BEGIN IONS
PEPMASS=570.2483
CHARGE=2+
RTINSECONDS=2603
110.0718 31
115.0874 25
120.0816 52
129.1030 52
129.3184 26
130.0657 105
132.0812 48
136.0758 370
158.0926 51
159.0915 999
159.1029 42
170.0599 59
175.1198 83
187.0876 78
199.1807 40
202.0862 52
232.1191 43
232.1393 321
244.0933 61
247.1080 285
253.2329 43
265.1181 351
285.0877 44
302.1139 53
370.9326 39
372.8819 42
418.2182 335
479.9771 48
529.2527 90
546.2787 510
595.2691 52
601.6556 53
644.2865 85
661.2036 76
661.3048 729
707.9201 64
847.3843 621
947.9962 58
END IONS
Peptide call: EYWDQWGR
Confidence: confident, 99%
Chemical formula: C53H66N14O15; Calculated mass: 1138.4832 Da; From protein: Tumor necrosis factor receptor superfamily member 27 (EDA2R, Q9HAV5); Observed mass: 1138.482 Da; Order taken from the database: E1-Y2
Peak identities: 159.0915 W immonium; 661.3048 y5; 847.3843 y6; 546.2787 y4; 136.0758 Y immonium; 265.1181 a2; 418.2182 y3; 232.1393 y2; 529.2527 y4-NH3; 644.2865 y5-NH3; 175.1198 y1; 244.0933 int. DQ; 302.1139 int. WD; 158.0926 y1-NH3

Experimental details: Species of origin: Homo sapiens. Frag. method: HCD.